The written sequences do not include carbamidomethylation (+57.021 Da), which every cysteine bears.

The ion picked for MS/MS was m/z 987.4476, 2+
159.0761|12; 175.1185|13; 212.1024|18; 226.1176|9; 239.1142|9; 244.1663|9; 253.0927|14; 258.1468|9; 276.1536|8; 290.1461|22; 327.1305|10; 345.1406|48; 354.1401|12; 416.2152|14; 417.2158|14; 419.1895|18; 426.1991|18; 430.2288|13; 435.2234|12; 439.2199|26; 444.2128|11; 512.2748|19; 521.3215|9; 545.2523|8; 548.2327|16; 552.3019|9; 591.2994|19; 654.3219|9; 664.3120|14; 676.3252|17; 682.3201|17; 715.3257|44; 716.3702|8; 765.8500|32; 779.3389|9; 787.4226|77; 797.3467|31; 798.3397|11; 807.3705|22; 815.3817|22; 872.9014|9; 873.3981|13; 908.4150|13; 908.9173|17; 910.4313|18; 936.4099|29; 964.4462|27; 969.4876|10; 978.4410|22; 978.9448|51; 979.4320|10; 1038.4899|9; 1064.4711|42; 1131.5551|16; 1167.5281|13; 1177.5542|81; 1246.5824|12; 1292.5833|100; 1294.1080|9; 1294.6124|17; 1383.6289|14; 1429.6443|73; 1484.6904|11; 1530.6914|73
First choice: GTADVTHDLQEMKEES[Formyl]R (prob. 90%)
Monoisotopic mass: 1972.8796 Da
Matched intensity: 74%
Bonds covered: 15 of 16
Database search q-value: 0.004
Protein's organism: Homo sapiens
Measured neutral mass: 1972.881 Da
Annotated peaks: b2 159.0761 | y1 175.1185 | b3-18 212.1024 | internal TH 239.1142 | internal HD 253.0927 | internal KE 258.1468 | y2 290.1461 | b4-18 327.1305 | b4 345.1406 | internal THD 354.1401 | a5 416.2152 | y3 419.1895 | b5-18 426.1991 | b5 444.2128 | b6 545.2523 | y4 548.2327 | a7 654.3219 | b7-18 664.3120 | y5 676.3252 | b7 682.3201 | y11^2+ 715.3257 | y12^2+ 765.8500 | b8-18 779.3389 | b8 797.3467 | y6 807.3705 | y13^2+ 815.3817 | y14^2+ 872.9014 | y14^2+ M+1 873.3981 | y15^2+ 908.4150 | y15^2+ M+1 908.9173 | b9 910.4313 | y7 936.4099 | prec-18^2+ 978.4410 | prec-17^2+ 978.9448 | b10 1038.4899 | y8 1064.4711 | b11 1167.5281 | y9 1177.5542 | y10 1292.5833 | y11 1429.6443 | y12 1530.6914

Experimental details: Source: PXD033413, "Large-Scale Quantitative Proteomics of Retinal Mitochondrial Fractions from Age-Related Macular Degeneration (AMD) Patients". Sample origin: Homo sapiens. Sample details: material: retinal pigment epithelium, organelle-enriched fraction; clinical group: early AMD (Minnesota Grading System stage 2). Digested with trypsin. Source instrument: Orbitrap Fusion Lumos.